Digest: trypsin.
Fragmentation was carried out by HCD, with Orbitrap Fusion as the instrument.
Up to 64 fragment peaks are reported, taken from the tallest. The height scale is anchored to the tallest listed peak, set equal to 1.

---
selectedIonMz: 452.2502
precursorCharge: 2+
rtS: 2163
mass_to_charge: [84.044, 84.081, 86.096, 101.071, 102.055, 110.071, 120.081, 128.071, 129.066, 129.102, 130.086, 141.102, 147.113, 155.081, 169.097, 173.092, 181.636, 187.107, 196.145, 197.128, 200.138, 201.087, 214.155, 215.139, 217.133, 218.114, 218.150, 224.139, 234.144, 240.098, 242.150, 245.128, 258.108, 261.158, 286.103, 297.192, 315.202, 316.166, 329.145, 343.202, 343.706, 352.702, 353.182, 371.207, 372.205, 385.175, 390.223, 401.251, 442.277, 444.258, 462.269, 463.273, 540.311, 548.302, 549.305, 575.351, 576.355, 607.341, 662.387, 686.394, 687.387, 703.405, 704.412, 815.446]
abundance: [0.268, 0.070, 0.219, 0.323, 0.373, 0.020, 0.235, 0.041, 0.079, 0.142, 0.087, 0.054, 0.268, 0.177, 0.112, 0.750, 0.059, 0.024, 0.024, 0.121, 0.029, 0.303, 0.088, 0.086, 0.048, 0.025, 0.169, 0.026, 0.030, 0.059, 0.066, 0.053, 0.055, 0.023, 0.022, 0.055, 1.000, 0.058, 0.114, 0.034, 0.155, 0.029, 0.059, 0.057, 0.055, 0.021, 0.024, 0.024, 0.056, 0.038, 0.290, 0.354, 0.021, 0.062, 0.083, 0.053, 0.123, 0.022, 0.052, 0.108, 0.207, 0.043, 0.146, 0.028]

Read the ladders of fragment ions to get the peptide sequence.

For the precursor at m/z 452.2502 in charge state 2+, the neutral mass is 902.486 Da.

With water plus a proton (19.018) as the starting point, the y ladder from the C-terminus reads:
y1 147.113: +128.095 = K
y2 218.150: +71.037 = A
y3 315.202: +97.052 = P
y4 462.269: +147.067 = F
y5 575.351: +113.082 = L/I
Last y -> MH+ (whole peptide): 328.14 = a gap (residues unknown)

b ions read from the N-terminal end; the starting point is a proton (1.007):
b2 201.087: +200.080 = a mass that would fit A + E, or C + P
b3 329.145: +128.058 = Q

Result: [gap 200.080]QLFPAK, incomplete where a mass is shown. Any L could be I.

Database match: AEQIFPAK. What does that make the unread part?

AE accounts for the 200.080 gap (calc. 200.080).
Its calculated mass is 902.486 Da, and the precursor gives 902.486.

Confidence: confident
Ion assignments: 84.04 [E-H2O immonium], 84.08 [K-NH3 immonium], 86.10 [L/I immonium], 101.07 [Q immonium], 102.06 [E immonium], 120.08 [F immonium], 129.10 [y1-H2O], 130.09 [y1-NH3], 141.10 [internal PA-CO], 147.11 [y1], 169.10 [internal PA], 173.09 [a2], 200.14 [y2-H2O], 201.09 [b2], 214.16 [internal QI-CO], 217.13 [internal FP-CO], 218.15 [y2], 240.10 [internal EQ-H2O], 242.15 [internal QI], 245.13 [internal FP], 258.11 [internal EQ], 261.16 [internal IF], 297.19 [y3-H2O], 315.20 [y3], 316.17 [internal FPA], 329.15 [b3], 444.26 [y4-H2O], 462.27 [y4], 575.35 [y5]